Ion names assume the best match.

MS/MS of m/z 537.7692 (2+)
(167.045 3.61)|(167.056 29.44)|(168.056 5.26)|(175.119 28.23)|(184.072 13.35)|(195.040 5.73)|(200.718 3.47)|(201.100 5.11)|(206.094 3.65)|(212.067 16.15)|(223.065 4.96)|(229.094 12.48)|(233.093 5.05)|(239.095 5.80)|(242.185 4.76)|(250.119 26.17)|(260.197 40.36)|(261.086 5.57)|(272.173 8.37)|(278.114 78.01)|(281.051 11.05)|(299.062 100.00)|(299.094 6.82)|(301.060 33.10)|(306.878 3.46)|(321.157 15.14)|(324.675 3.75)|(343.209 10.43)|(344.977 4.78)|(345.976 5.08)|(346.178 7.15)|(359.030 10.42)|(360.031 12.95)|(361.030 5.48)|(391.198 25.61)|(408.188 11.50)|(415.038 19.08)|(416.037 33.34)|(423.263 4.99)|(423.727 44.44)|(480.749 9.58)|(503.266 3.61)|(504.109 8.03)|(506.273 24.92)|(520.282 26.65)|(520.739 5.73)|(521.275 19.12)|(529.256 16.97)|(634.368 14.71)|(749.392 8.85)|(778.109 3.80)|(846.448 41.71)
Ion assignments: 423.727 [y7++]; 846.448 [y7]; 175.119 [y1]; 506.273 [y4]; 529.256 [prec-NH3++]; 212.067 [b2-NH3]; 634.368 [y5]; 229.094 [b2]; 343.209 [y3]; 480.749 [y8++]; 749.392 [y6]; 272.173 [y2]; 201.100 [a2]
What it could be:
1. NNPDKYAPR [very high, 99%]
Modifications: none
Theoretical neutral mass: 1073.5254 Da
Precursor mass error: -1.5 ppm
Backbone bonds with an ion: 8 of 8
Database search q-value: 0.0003
Source protein: Sulfide-quinone reductase (sqr, O67931)
Residues: 334-342
Species: Aquifex aeolicus
Neutral mass: 1073.524 Da
Stretches of unproven order: none

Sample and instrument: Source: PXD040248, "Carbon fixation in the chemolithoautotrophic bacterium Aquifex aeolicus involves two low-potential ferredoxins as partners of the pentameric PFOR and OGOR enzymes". The sample under study is from Aquifex aeolicus. Recorded for this sample: strain: VF5; material: cells; medium: SME mineral medium with H2/CO2 and thiosulfate; time: late exponential phase; extract: soluble fraction. For digestion, trypsin was used. Instrument: Q Exactive (fragmentation by HCD).